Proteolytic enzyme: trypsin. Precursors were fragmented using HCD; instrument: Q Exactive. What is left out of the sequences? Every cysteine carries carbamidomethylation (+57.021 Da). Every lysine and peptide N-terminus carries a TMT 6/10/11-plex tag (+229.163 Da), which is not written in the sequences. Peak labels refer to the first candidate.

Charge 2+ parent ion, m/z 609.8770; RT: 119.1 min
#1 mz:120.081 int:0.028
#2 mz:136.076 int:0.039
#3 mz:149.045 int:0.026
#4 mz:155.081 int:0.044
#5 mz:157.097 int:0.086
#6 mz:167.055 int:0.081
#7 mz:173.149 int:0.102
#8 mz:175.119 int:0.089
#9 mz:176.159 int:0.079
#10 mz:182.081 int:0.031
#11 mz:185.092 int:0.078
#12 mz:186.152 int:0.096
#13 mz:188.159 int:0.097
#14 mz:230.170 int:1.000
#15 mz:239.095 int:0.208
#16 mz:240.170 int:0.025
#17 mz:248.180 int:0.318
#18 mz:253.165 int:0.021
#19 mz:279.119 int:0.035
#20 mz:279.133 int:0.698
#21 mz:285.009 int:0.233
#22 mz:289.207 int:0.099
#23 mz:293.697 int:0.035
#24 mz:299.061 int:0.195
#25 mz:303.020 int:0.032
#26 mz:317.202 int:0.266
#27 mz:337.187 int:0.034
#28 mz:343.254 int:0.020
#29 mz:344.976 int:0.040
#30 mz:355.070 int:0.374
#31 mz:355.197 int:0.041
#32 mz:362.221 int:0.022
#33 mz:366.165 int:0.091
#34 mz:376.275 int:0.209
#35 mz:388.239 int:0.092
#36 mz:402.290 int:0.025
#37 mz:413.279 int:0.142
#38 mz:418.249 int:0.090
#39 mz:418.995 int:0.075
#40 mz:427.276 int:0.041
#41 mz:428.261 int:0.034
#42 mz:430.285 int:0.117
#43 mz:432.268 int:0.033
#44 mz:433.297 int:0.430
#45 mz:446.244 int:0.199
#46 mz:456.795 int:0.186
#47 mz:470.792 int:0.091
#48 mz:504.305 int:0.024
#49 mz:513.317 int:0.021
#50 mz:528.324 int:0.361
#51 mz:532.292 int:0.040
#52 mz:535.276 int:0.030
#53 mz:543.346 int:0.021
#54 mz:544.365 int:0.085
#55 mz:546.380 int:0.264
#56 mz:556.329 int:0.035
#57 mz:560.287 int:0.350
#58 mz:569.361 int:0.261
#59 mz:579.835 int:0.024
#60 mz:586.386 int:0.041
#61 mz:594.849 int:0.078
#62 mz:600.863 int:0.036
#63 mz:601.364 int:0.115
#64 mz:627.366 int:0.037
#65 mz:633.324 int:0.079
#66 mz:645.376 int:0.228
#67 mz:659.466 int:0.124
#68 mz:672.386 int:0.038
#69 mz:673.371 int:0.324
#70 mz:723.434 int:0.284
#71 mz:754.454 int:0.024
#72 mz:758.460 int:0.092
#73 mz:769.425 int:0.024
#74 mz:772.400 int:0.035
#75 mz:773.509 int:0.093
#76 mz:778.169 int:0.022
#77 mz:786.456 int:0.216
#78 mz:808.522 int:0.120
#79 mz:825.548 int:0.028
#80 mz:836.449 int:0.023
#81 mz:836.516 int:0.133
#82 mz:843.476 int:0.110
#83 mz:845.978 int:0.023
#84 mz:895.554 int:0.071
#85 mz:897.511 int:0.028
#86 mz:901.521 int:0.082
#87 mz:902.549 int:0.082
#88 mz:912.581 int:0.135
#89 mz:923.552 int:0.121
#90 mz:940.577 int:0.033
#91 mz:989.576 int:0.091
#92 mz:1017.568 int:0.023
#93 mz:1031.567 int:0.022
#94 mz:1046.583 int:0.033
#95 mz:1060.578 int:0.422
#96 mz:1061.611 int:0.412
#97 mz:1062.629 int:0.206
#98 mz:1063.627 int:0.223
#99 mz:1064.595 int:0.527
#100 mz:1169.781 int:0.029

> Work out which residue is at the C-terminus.
It is lysine (K).

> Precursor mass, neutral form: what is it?
The calculation (m/z − 1.00728) × 2 returns 1217.739 Da.

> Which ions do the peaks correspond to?
230.17	tag ion
289.21	a1
317.20	b1
376.28	y1
418.25	a2
433.30	y2
446.24	b2
532.29	a3
546.38	y3
560.29	b3
601.36	prec-NH3 2+
645.38	a4
659.47	y4
673.37	b4
758.46	a5
769.43	b5-NH3
773.51	y5
786.46	b5
843.48	b6
902.55	y6

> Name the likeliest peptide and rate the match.
SENLLGK [almost certain, 99%]

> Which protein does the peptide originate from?
Proliferation marker protein Ki-67 (MKI67, P46013), residues 780 to 786 (not unique: other genes encoding it, 1).

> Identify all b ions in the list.
b1, b2, b3, b4, b5 and b6.

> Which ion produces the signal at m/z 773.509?
The peak at m/z 773.509 is y5: the last 5 residues (NLLGK), charge 1+.

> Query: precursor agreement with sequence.
Calculated m/z 609.8765 implies an error of +0.7 ppm.